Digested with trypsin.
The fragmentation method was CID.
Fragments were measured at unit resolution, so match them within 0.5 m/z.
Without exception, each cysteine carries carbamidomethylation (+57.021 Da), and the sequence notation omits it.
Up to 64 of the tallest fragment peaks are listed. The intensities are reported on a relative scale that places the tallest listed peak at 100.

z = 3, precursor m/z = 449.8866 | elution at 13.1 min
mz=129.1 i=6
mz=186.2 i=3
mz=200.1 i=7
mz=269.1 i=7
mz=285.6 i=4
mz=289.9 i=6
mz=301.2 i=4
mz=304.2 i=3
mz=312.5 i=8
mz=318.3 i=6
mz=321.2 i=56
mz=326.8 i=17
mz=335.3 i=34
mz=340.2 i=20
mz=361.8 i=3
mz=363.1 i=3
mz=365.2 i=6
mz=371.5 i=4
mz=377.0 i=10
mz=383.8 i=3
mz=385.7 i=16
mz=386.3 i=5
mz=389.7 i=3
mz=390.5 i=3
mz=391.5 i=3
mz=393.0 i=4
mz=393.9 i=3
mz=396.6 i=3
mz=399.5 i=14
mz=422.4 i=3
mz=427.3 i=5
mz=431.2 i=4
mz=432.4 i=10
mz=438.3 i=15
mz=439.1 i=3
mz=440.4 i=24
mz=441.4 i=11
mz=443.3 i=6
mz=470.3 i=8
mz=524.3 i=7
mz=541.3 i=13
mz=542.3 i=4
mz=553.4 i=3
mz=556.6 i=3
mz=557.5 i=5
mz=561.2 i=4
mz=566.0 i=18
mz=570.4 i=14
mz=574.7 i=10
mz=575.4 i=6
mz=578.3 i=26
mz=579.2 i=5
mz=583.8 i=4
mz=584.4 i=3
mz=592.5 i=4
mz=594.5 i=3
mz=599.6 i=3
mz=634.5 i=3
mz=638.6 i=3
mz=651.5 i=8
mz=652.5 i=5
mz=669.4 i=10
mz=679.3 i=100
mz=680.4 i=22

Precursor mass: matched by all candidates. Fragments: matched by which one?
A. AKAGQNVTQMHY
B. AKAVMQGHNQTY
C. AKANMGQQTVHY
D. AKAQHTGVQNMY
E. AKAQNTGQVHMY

Option A. Compare the matched b and y ions: 14 for A, 4 for B, 5 for C, 7 for D and 5 for E.

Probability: 99%
Interpreted peaks:
679.3	y5
335.3	b7++
578.3	y4
680.4	y5 isotope
340.2	y5++
566.0	y10-H2O++
385.7	b8++
438.3	b5-H2O
570.4	b6
377.0	b8-H2O++
574.7	y10++ or b11-H2O++
669.4	b7
200.1	b2
579.2	y4 isotope
583.8	b11++
561.2	y4-NH3
301.2	y2-H2O
439.1	b5-H2O isotope